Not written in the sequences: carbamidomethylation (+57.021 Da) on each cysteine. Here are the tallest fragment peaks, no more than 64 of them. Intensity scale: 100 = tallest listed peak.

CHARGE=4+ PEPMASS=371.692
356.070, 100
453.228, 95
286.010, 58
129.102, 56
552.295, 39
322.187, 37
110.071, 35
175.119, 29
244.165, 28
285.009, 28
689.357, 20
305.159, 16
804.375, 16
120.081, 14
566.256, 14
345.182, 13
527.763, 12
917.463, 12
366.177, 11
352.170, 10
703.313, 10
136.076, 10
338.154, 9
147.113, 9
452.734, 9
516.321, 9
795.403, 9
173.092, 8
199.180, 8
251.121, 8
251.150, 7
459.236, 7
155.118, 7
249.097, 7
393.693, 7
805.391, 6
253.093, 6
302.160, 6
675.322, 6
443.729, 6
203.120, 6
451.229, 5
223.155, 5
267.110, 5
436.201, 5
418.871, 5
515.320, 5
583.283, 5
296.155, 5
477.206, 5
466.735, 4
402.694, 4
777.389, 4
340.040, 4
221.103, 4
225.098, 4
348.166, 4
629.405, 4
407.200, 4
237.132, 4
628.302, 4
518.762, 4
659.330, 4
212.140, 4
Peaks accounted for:
  175.12 y1
  322.19 y2
  453.23 y3
  552.30 y4
  689.36 y5
  345.18 y5++
  804.38 y6
  402.69 y6++
  917.46 y7
  459.24 y7++
  527.76 y8++
  418.87 y10+++
  795.40 b7
  466.74 b8++
  305.16 y2-NH3
  436.20 y3-NH3
  393.69 y6-H2O++
  518.76 y8-H2O++
  583.28 y9-H2O++
  212.14 b2-H2O
  777.39 b7-H2O
  223.16 internal HL-CO
  225.10 internal DH-CO
  249.10 internal EH-H2O
  251.15 internal HL
  253.09 internal DH
  267.11 internal EH
  366.18 internal HLD
  451.23 internal AEHL
  110.07 immonium H
  120.08 immonium F
Best candidate: TKAEHLDHVMFR
Confidence: 98%
Modifications: none | Calculated mass: 1482.7402 Da | Explained intensity: 49% | Species: Homo sapiens | Observed mass: 1482.739 Da

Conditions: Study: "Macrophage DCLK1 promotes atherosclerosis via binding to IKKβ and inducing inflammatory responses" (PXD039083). The sample comes from Homo sapiens. Sample details: strain: HEK293T; material: cell lysate immunoprecipitate; genotype: Flag-DCLK1 overexpression; extract: co-immunoprecipitation. Peptides were generated by digestion with trypsin. Which instrument and fragmentation? Q Exactive Plus and HCD.